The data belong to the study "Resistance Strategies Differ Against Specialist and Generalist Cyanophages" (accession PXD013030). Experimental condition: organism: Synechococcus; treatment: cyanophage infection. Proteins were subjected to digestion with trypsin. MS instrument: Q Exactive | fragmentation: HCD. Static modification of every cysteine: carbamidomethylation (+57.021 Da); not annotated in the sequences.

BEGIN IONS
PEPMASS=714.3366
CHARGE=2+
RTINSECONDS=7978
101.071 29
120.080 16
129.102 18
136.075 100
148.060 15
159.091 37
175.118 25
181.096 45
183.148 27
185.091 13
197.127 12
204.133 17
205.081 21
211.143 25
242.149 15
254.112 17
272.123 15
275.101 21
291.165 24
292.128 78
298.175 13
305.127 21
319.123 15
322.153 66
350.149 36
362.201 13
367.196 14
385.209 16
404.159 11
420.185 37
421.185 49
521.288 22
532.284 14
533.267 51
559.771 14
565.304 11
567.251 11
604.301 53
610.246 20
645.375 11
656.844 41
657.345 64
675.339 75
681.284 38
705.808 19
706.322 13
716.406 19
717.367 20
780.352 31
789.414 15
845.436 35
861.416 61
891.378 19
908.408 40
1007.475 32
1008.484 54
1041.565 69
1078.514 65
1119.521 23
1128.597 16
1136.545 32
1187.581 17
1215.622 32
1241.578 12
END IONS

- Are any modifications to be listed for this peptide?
  Negative.

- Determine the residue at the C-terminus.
  Lysine, i.e. K.

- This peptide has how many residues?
  The peptide is 12 residues long.

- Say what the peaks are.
  136.075: Y immonium | 322.153: a2 | 1078.514: y10 | 421.185: b3 | 908.408: y8 | 681.284: y6 | 159.091: W immonium | 350.149: b2 | 1007.475: y9 | 780.352: y7 | 101.071: Q immonium | 610.246: y5 | 891.378: y8-NH3 | 129.102: y1-H2O | 1241.578: y11

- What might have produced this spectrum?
  WYAVQVASSCEK (confidence 99%)
Another precursor seems to contribute: LPSSPVEAIQTQR/2 at m/z 713.39, with 175.118: y1 | 211.143: b2 | 298.175: b3 | 385.209: b4 | 532.284: y4 | 716.406: y6 | 1041.565: y9 | 1128.597: y10 | 1215.622: y11